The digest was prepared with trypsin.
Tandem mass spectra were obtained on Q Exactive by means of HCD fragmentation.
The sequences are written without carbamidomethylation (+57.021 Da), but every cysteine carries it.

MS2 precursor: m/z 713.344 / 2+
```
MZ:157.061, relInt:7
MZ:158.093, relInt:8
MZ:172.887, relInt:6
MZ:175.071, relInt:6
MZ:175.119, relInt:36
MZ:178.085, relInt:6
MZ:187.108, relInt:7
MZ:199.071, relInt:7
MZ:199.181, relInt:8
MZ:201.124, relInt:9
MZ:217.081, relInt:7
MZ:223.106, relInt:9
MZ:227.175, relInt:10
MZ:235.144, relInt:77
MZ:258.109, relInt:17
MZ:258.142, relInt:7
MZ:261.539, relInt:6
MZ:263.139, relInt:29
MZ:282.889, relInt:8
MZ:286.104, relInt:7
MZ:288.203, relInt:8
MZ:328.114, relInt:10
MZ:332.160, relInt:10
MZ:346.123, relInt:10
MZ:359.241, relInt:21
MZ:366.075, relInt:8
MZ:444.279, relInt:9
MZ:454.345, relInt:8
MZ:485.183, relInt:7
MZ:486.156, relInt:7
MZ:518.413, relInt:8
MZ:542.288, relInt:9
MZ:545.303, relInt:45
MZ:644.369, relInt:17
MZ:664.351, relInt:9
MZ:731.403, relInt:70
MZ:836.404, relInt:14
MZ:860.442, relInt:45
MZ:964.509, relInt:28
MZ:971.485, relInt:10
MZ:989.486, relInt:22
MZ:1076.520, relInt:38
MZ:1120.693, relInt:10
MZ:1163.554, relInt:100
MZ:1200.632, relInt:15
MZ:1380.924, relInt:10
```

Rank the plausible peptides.
VYSSEESVGEALR, firm

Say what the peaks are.
157.061 SS-H2O internal | 158.093 y1-NH3 | 175.071 SS internal | 175.119 y1 | 187.108 SV internal | 199.071 SE-H2O internal | 217.081 SE internal | 235.144 a2 | 258.109 GEA internal | 263.139 b2 | 288.203 y2 | 328.114 SEE-H2O internal | 332.160 b3-H2O | 346.123 SEE internal | 359.241 y3 | 545.303 y5 | 644.369 y6 | 731.403 y7 | 860.442 y8 | 971.485 y9-H2O | 989.486 y9 | 1076.520 y10 | 1163.554 y11

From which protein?
Histidine biosynthesis trifunctional protein (MMYC01_200624, A0A175WIR1), residues 224 to 236.

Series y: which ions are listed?
y1, y2, y3, y5, y6, y7, y8, y9, y10 and y11.

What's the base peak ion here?
The identity of the m/z 1163.554 peak is y11: the last 11 residues (SSEESVGEALR), charge 1+.